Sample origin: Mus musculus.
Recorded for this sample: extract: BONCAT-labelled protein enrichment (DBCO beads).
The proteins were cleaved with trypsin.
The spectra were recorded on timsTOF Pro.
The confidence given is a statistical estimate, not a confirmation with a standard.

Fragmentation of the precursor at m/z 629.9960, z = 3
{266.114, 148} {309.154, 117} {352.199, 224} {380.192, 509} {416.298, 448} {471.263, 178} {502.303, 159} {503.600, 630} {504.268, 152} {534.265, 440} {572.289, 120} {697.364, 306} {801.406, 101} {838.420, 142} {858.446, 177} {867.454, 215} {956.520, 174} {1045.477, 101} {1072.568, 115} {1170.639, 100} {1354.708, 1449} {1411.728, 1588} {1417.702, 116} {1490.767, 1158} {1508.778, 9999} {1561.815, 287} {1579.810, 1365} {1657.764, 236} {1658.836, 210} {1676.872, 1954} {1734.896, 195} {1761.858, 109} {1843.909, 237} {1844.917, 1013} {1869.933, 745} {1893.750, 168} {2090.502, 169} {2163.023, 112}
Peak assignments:
b4: 309.154
a5: 352.199
b5: 380.192
y5: 471.263
b7: 534.265
y14-18^2: 697.364
y18-18^2: 858.446
y18^2: 867.454
y9: 956.520
y11: 1170.639
y13: 1354.708
y14: 1411.728
b15: 1417.702
y15-18: 1490.767
y15: 1508.778
y16-18: 1561.815
y16: 1579.810
y17-18: 1658.836
y17: 1676.872
Peptide matches:
1. AT(-18.01)GPAPGPSVDRETVAAPGR, very weak, 35%